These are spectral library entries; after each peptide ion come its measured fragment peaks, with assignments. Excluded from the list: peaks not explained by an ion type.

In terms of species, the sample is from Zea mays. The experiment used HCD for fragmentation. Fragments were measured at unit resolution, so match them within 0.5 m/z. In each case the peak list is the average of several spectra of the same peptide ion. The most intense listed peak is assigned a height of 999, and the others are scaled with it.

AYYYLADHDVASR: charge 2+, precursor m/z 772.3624
135.97	999	immonium Y
157.11	43	y1-H2O
175.17	114	y1
207.18	428	a2
235.11	406	b2
262.18	52	y2
333.27	88	y3
342.76	62	y6²⁺
398.21	505	b3
399.20	82	b3 M+1
432.32	309	y4
433.22	59	y4 M+1
435.83	120	y8²⁺
483.31	44	y9-H2O²⁺
492.42	257	y9²⁺
533.40	90	a4
547.39	170	y5
548.30	41	y5 M+1
561.29	109	b4
574.02	313	y10²⁺
655.61	344	y11²⁺
684.45	687	y6
685.44	181	y6 M+1
736.86	52	y12²⁺
763.70	86	precursor-H2O²⁺
799.46	438	y7
800.49	110	y7 M+1
852.53	58	y8-H2O
870.48	943	y8
871.50	279	y8 M+1
966.55	39	y9-NH3
983.57	650	y9
984.57	234	y9 M+1
1112.52	55	b9
1146.64	421	y10
1147.61	222	y10 M+1
1309.73	179	y11
1310.64	115	y11 M+1
Assignment confidence: firm, 99%

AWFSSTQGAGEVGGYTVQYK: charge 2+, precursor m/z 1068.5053
120.23	99	immonium F
147.16	115	y1
159.03	203	immonium W
230.13	326	a2
240.08	92	b2-H2O
258.04	999	b2
310.28	208	y2
405.22	237	b3
420.34	210	y3-H2O
421.22	385	y3-NH3
422.31	99	y3-NH3 M+1
438.36	249	y3
492.28	157	b4
537.33	243	y4
538.39	93	y4 M+1
638.40	260	y5
801.41	143	y6
858.55	156	y7
915.52	701	y8
916.55	292	y8 M+1
1014.60	341	y9
1015.65	263	y9 M+1
1143.60	177	y10
1183.60	93	y11-NH3
1200.63	440	y11
1201.66	330	y11 M+1
1271.72	149	y12
1272.70	146	y12 M+1
1328.74	554	y13
1329.66	331	y13 M+1
1439.73	158	y14-NH3
1440.79	130	y14-NH3 M+1
1557.88	103	y15
Assignment confidence: firm, 99%